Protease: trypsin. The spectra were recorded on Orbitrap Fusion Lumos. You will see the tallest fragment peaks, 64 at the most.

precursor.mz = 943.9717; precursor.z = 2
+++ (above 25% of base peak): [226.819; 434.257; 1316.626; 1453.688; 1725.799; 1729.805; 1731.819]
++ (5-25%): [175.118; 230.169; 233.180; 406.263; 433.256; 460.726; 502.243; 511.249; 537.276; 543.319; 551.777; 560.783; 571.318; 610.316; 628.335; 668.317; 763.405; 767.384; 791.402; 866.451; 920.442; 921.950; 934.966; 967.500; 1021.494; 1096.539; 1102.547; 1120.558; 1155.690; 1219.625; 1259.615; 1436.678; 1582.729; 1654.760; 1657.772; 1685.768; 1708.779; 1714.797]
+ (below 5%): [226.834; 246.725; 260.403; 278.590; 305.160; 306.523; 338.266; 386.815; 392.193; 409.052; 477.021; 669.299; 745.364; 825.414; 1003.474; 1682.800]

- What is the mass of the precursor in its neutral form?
  The value is 1885.929 Da, the product of (m/z − 1.00728) and 2.

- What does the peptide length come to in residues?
  Number of residues: 14.

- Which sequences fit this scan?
  (tmtpro)-EHGYETVVMGASFR, probability 99%

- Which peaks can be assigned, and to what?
  175.118: y1
305.160: y2-NH3
392.193: y3-NH3
406.263: a1
434.257: b1
537.276: y5
543.319: a2
551.777: b7-H2O++
560.783: b7++
571.318: b2
610.316: b8++
628.335: b3
668.317: y6
763.405: a4
767.384: y7
791.402: b4
866.451: y8
920.442: b5
934.966: p-H2O++
967.500: y9
1003.474: b6-H2O
1021.494: b6
1096.539: y10
1102.547: b7-H2O
1120.558: b7
1219.625: b8
1259.615: y11
1316.626: y12
1453.688: y13